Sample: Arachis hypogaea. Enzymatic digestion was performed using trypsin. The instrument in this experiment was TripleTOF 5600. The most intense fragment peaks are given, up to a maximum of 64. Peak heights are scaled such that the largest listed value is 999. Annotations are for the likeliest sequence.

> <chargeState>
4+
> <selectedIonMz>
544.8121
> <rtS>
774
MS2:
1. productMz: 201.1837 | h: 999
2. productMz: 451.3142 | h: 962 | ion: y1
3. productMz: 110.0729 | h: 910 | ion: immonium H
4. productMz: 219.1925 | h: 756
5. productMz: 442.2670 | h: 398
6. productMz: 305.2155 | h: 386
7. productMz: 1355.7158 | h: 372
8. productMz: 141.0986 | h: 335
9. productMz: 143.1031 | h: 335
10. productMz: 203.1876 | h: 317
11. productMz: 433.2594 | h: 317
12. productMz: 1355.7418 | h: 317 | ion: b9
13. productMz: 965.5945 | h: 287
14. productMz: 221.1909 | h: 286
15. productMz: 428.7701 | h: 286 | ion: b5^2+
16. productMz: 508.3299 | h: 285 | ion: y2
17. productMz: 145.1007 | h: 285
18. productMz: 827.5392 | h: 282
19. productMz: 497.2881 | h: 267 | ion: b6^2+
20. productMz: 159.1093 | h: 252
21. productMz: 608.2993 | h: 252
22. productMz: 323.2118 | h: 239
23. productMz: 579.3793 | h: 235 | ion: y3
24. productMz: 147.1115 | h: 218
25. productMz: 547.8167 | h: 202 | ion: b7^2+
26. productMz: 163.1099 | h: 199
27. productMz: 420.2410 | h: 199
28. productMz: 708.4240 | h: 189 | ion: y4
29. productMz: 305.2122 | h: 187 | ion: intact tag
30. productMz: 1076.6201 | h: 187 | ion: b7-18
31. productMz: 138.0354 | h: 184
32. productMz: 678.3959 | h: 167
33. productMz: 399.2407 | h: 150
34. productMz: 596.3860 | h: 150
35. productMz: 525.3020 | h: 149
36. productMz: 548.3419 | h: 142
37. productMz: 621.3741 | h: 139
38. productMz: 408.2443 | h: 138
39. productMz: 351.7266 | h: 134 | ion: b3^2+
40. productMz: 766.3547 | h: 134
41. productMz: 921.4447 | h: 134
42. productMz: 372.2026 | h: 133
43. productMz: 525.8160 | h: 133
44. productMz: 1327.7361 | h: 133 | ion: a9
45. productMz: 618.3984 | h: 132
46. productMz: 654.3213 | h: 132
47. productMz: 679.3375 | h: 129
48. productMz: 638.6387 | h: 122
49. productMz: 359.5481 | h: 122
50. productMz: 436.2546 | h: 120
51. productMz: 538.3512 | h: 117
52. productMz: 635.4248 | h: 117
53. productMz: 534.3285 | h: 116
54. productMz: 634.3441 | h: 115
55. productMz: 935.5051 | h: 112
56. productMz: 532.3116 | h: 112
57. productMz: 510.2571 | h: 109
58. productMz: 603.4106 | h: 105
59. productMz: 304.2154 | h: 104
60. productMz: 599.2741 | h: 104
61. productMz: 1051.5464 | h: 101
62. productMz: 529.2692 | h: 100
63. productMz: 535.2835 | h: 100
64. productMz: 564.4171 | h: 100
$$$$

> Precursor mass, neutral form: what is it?
The expression (m/z − 1.00728) × 4 evaluates to 2175.219 Da.

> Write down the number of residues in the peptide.
The peptide is 14 residues long.

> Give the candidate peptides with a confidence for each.
[+304.2054]-QLRPGHTFNIEAGK[+304.2054] (secure)

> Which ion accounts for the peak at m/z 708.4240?
At m/z 708.4240: y4, corresponding to the last 4 residues (EAGK), charge 1+.

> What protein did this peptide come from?
Uncharacterized protein (Ahy_B08g094224, A0A444Y8H9), residues 821 to 834 (not unique: other genes encoding it, 1).